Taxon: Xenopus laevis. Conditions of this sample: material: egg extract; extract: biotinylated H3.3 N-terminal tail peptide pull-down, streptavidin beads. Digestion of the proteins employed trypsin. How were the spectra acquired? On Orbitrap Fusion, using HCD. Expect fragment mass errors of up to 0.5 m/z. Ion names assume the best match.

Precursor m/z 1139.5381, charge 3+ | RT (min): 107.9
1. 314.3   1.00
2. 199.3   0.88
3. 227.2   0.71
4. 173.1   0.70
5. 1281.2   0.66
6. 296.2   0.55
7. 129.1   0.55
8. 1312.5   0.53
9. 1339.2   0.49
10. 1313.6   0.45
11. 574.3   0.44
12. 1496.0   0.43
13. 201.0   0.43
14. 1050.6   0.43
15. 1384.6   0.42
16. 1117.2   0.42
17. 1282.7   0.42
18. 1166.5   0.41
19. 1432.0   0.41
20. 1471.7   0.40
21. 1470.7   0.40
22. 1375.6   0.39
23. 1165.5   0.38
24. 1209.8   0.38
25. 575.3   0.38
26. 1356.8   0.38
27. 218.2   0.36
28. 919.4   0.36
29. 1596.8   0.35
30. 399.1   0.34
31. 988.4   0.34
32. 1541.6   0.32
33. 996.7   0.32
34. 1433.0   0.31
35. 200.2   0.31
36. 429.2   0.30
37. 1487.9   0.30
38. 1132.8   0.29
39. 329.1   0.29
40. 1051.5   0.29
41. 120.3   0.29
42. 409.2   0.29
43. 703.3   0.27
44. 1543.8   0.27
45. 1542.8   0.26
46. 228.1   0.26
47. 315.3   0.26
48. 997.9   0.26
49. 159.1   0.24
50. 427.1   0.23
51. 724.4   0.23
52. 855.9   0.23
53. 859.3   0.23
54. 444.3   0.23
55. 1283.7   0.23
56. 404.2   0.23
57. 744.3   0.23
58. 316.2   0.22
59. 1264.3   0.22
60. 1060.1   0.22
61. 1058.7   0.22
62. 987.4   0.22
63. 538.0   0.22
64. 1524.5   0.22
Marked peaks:
404.2 y3 +KEK
574.3 y5 +GL
703.3 y6 +E
919.4 y8 +SE
1050.6 y9 +M
1165.5 y10 +D
1312.5 y11 +F
1470.7 y13 +SA
1541.6 y14 +A
744.3 y20³⁺
1281.2 y23²⁺ +GSW
227.2 b2 +LI
314.3 b3 +S
427.1 b4 +L
1356.8 b25²⁺
129.1 y1-H2O
296.2 b3-H2O
409.2 b4-H2O
1117.2 b21-H2O²⁺
199.3 a2
120.3 Imm-F
159.1 Imm-W
1051.5 y9+i
1313.6 y11+i
1471.7 y13+i
1542.8 y14+i
Interpretation: LISLQNADGSWNLDAEFASAFDMSEEGLKEK via the M+1 peak
Estimated confidence: 45%
Runners-up: LISLQNADGSWN[Deamidated]LDAEFASAFDMSEEGLKEK, 25%; none of these, 30%
Deamidation and a 13C precursor both add about 1 Da.
Observed mass: 3415.592 Da (M+1 peak)